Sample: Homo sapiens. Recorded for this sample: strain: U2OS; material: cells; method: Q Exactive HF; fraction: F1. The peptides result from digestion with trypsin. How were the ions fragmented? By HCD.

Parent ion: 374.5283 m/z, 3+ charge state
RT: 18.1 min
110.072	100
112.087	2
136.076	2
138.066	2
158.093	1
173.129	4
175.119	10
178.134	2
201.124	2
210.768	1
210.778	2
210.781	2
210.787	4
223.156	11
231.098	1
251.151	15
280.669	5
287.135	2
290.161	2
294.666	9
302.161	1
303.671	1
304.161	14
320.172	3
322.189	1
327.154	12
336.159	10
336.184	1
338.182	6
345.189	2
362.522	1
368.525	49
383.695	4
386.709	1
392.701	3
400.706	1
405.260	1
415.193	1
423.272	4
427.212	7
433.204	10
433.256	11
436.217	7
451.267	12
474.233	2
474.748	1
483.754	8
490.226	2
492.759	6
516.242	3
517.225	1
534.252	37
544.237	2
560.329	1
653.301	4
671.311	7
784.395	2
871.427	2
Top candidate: HLSLHTEER (firm)
PTMs: none | Theoretical neutral mass: 1120.5625 Da | Share of listed intensity explained: 92% | Observed mass: 1120.563 Da | Order not fixed by the main ion series: none
Interpreted peaks: 175.119 y1; 304.161 y2; 433.204 y3; 534.252 y4; 671.311 y5; 336.159 y5++; 784.395 y6; 392.701 y6++; 871.427 y7; 436.217 y7++; 492.759 y8++; 251.151 b2; 338.182 b3; 451.267 b4; 294.666 b5++; 345.189 b6++; 474.233 b8++; 158.093 y1-NH3; 287.135 y2-NH3; 415.193 y3-H2O; 516.242 y4-H2O; 517.225 y4-NH3; 653.301 y5-H2O; 327.154 y5-H2O++; 383.695 y6-H2O++; 427.212 y7-H2O++; 483.754 y8-H2O++; 320.172 b3-H2O; 433.256 b4-H2O; 336.184 b6-H2O++; 400.706 b7-H2O++; 223.156 a2; 423.272 a4; 368.525 precursor-H2O+++; 173.129 int(LS-CO); 201.124 int(LS); 231.098 int(TE); 110.072 imm. H; 112.087 imm. R-NH3